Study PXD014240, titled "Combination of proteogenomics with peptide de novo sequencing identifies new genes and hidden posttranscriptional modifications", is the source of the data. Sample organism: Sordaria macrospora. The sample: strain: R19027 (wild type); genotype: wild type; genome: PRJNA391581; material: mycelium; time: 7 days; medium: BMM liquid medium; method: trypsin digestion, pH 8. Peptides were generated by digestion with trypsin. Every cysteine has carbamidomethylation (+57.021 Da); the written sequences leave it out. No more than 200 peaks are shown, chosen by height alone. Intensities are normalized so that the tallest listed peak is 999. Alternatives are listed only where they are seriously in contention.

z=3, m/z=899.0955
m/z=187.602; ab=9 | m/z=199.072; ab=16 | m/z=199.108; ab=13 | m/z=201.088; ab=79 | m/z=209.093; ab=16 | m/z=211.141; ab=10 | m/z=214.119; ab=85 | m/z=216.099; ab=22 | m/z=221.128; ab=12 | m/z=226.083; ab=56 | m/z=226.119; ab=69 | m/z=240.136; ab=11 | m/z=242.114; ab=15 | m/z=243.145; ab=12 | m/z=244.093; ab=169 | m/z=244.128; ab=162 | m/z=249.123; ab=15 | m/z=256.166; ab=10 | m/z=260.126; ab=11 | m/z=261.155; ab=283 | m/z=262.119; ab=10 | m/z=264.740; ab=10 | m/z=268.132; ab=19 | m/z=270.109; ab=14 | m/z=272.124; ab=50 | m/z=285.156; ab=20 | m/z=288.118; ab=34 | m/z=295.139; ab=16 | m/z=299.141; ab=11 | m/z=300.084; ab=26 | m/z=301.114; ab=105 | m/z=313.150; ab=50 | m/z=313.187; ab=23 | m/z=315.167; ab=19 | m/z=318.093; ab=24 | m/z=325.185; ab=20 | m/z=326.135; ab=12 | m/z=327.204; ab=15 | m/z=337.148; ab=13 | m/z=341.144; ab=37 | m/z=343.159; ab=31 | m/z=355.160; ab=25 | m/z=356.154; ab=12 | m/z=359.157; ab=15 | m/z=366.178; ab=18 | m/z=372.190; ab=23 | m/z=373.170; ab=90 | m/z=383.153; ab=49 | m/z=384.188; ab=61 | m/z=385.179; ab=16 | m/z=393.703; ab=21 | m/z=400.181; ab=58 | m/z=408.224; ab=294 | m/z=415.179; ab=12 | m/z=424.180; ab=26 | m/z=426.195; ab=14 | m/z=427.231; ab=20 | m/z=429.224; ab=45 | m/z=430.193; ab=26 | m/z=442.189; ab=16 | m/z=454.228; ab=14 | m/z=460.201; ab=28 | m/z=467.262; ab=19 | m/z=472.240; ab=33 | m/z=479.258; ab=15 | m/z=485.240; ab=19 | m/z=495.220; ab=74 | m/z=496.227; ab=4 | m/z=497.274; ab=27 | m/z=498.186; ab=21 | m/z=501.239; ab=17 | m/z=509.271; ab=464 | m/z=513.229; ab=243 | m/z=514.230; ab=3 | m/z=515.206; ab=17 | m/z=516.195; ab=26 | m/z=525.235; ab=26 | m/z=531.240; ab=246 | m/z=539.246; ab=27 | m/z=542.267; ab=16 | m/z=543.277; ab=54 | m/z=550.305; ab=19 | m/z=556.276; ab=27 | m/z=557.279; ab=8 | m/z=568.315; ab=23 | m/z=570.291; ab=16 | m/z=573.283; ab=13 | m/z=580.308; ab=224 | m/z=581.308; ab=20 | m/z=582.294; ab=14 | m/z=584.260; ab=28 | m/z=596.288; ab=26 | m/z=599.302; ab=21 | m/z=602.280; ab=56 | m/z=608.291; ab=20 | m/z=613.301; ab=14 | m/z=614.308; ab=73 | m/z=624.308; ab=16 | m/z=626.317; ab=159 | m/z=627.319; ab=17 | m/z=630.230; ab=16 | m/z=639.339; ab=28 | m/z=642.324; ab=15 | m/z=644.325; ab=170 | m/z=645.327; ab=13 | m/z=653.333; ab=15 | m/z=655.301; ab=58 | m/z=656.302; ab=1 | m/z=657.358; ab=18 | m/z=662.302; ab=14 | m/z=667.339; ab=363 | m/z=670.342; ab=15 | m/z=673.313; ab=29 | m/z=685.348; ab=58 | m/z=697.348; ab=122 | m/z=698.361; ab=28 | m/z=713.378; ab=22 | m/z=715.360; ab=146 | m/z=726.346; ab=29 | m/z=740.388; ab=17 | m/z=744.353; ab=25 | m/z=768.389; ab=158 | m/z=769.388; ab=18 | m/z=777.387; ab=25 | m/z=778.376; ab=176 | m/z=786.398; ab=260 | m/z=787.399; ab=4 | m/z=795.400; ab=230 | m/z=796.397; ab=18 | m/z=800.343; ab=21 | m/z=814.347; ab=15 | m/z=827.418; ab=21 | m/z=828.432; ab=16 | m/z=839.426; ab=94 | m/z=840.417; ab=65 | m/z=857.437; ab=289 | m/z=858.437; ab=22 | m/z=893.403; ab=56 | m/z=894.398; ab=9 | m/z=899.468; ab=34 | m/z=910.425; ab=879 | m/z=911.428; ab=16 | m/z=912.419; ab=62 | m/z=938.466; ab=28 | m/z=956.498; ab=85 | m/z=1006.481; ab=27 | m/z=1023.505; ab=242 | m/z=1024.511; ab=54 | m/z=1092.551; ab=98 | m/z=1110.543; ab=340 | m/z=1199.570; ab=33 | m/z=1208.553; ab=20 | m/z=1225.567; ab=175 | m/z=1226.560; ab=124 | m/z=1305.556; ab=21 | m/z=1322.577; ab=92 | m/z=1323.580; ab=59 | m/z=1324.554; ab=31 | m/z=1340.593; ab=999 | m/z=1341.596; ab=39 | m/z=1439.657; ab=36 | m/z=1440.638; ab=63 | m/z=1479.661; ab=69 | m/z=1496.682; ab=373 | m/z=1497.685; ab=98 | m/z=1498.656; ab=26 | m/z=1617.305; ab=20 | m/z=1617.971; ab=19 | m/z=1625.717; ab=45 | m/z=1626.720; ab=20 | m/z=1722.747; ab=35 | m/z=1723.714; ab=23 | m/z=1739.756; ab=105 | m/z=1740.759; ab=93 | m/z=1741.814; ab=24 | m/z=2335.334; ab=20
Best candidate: TAAESAIAAAVNEGVDDSIDQSATFNK - confident
Modifications: none
Calculated mass: 2694.2620 Da
Error: +1.0 ppm
From protein: Uncharacterized protein (SMACR_01291, A0A8S8ZZR1)
Location: 217-243
Measured neutral mass: 2694.265 Da
Residues the ladder does not order: T1-A3, N26-K27
Annotated peaks:
201.088,internal AE
214.119,internal VN
216.099,internal QS
221.128,internal TF-CO
226.083,internal NE-H2O
226.119,b3-H2O
243.145,y2-H2O
244.093,internal NE
244.128,b3
249.123,internal TF
256.166,internal AIA
261.155,y2
262.119,internal FN
270.109,internal AES-H2O
272.124,internal AAE
285.156,internal AVN
288.118,internal AES
300.084,internal DDS-H2O
301.114,internal NEG
313.187,internal AAAV
318.093,internal DDS
327.204,internal AIAA
343.159,internal VNE
355.160,b4-H2O
359.157,internal AAES
373.170,b4
400.181,internal VNEG
408.224,y3
442.189,b5-H2O
460.201,b5
509.271,y4
513.229,b6-H2O
514.230,b6-H2O iso1
531.240,b6
580.308,y5
581.308,y5 iso1
626.317,b7-H2O
627.319,b7-H2O iso1
644.325,b7
645.327,b7 iso1
667.339,y6
697.348,b8-H2O
715.360,b8
768.389,b9-H2O
769.388,b9-H2O iso1
777.387,y7-H2O
778.376,y7-NH3
786.398,b9
787.399,b9 iso1
795.400,y7
796.397,y7 iso1
839.426,b10-H2O
857.437,b10
858.437,b10 iso1
910.425,y8
911.428,y8 iso1
956.498,b11
1006.481,y9-NH3
1023.505,y9
1024.511,y9 iso1
1110.543,y10
1208.553,y11-NH3
1225.567,y11
1226.560,y11 iso1
1322.577,y12-H2O
1323.580,y12-H2O iso1
1340.593,y12
1341.596,y12 iso1
1439.657,y13
1479.661,y14-NH3
1496.682,y14
1497.685,y14 iso1
1625.717,y15
1626.720,y15 iso1
1722.747,y16-NH3
1739.756,y16
1740.759,y16 iso1